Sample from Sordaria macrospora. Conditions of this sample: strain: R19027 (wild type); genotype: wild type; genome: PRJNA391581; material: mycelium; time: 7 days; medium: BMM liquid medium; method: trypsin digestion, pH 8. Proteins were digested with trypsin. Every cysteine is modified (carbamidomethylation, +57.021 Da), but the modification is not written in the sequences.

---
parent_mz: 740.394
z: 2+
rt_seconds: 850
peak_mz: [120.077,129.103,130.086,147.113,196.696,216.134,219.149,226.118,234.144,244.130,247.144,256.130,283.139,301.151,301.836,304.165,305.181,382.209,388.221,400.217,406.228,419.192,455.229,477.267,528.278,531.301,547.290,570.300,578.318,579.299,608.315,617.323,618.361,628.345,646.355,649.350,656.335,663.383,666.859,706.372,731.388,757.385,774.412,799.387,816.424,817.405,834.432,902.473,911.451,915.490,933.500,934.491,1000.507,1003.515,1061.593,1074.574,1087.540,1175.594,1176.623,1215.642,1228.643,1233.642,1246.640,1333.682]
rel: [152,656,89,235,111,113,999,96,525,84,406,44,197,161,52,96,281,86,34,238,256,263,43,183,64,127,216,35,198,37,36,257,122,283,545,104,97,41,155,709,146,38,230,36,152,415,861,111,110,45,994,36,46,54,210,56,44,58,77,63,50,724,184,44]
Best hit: FVGDKVQGATATASK
Estimated confidence: almost certain
Close rivals: n/a
Modified residues: none; Chemical formula: C64H106N18O22; Calculated mass: 1478.7729 Da; Bond coverage: 14 of 14; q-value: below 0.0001; Protein match: Glucose-repressible protein (SMACR_02601, A0A8S9A659); Organism: Sordaria macrospora; Peptide ends: one end was not made by the enzyme
Peaks accounted for: 129.10 = y1-H2O, 130.09 = y1-NH3, 147.11 = y1, 216.13 = y2-H2O, 219.15 = a2, 234.14 = y2, 244.13 = internal DK, 247.14 = b2, 301.15 = internal GDK, 304.17 = b3, 305.18 = y3, 388.22 = y4-H2O, 400.22 = internal VGDK, 406.23 = y4, 419.19 = b4, 477.27 = y5, 531.30 = y11 2+, 547.29 = b5, 578.32 = y6, 579.30 = b12-H2O 2+, 608.32 = y13-H2O 2+, 617.32 = y13 2+, 618.36 = a6, 628.35 = b6-H2O, 646.36 = b6, 649.35 = y7, 666.86 = y14 2+, 706.37 = y8, 731.39 = prec-H2O 2+, 757.39 = b7-NH3, 774.41 = b7, 816.42 = y9-H2O, 817.41 = y9-NH3, 834.43 = y9, 902.47 = b9, 915.49 = y10-H2O, 933.50 = y10, 1003.52 = b10, 1061.59 = y11, 1175.59 = b12, 1176.62 = y12, 1215.64 = y13-H2O, 1233.64 = y13, 1246.64 = b13, 1333.68 = b14